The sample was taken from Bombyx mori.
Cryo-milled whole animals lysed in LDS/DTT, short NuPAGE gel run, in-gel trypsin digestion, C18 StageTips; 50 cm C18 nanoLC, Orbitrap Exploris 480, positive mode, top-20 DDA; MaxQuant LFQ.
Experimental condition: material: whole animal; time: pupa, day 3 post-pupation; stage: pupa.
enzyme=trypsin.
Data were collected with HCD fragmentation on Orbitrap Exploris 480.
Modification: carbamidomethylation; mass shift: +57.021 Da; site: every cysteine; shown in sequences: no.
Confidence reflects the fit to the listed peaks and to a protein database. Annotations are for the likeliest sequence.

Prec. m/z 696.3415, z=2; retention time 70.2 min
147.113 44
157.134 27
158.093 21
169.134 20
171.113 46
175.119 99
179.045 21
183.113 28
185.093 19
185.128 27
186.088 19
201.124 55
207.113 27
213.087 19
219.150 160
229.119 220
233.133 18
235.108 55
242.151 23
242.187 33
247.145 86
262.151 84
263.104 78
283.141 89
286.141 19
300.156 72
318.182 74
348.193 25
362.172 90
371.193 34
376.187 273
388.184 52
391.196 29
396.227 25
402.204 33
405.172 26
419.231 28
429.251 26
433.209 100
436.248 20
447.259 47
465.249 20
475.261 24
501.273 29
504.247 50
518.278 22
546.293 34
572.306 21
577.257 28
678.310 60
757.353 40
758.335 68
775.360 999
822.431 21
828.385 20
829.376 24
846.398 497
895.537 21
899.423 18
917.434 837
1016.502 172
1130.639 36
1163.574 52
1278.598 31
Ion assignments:
ion	m/z
y1 +R	175.119
y2 +S	262.151
y3 +E	391.196
y5 +GE	577.257
y6 +T	678.310
y7 +P	775.360
y7^2	388.184
y8 +A	846.398
y9 +A	917.434
y10 +V	1016.502
y11 +F	1163.574
y12 +D	1278.598
b2 +LD	229.119
b3 +F	376.187
b4 +V	475.261
b5 +A	546.293
y1-17	158.093
y7-18	757.353
y7-17	758.335
y8-18	828.385
y8-17	829.376
y9-18	899.423
a2	201.124
a3	348.193
a4	447.259
int VA	171.113
int FV-28	219.150
int DF-28	235.108
int VAA	242.151
int FV	247.145
int DF	263.104
int FVA	318.182
int DFV	362.172
int DFVA	433.209
Sequence: LDFVAAPTGEESR
Estimated probability: 99%
Modifications: none
Elemental formula: C60H94N16O22
Error: -3.2 ppm
Bond coverage: 11 of 12
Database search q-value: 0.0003
Protein: Cysteine proteinase (A0A8R2C5E0)
Location: 837-849
Residues the ladder does not order: G9-E10